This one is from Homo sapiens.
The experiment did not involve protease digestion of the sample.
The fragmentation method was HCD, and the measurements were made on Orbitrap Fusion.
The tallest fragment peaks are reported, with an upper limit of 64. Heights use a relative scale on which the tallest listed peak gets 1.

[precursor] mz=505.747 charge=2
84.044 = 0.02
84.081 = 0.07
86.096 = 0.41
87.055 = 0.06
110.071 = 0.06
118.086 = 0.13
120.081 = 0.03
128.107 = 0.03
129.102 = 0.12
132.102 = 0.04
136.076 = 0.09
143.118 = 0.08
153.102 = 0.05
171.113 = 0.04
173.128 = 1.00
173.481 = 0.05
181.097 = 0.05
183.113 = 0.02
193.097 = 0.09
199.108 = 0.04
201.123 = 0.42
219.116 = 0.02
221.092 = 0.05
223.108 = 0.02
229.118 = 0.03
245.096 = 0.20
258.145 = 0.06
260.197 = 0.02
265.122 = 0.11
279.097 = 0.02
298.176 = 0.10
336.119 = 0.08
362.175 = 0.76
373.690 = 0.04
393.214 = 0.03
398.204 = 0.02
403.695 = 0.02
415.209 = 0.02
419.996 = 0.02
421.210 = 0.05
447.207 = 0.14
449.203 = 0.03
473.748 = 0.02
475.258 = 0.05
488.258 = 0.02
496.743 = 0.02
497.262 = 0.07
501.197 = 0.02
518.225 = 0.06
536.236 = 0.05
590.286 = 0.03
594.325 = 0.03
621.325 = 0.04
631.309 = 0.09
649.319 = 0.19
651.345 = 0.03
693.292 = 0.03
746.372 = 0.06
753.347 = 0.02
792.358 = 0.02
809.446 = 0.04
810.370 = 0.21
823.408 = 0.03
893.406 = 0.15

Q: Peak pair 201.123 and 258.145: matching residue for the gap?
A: The spacing comes out at 57.022. That corresponds to glycine (G), residue mass 57.021.

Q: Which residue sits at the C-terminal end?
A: Valine (V).

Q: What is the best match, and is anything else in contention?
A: SLGYDLPM[+15.9949]V - confident, 99%

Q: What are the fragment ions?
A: 86.096 imm. L/I, 118.086 y1, 136.076 imm. Y, 143.118 int LG-CO, 171.113 int LG, 173.128 a2, 183.113 b2-H2O, 193.097 int GY-CO, 201.123 b2, 221.092 int GY, 229.118 int DL, 245.096 int PM[+15.9949], 258.145 b3, 265.122 y2, 279.097 int YD, 298.176 y3-CH4SO, 336.119 int GYD, 362.175 y3, 393.214 a4, 421.210 b4, 449.203 int LGYD, 473.748 parent-CH4SO 2+, 475.258 y4, 496.743 parent-H2O 2+, 518.225 b5-H2O, 536.236 b5, 590.286 y5, 621.325 a6, 631.309 b6-H2O, 649.319 b6, 746.372 b7, 753.347 y6, 792.358 y7-H2O, 810.370 y7, 893.406 b8

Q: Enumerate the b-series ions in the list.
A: b2, b3, b4, b5, b6, b7 and b8.

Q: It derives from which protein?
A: Spectrin alpha chain, non-erythrocytic 1 (SPTAN1, Q13813), residues 2354 to 2362.

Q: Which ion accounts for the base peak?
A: The peak at m/z 173.128 comes from a2, that is, the first 2 residues (SL), charge 1+, minus CO.

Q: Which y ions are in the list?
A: y1, y2, y3, y4, y5, y6 and y7.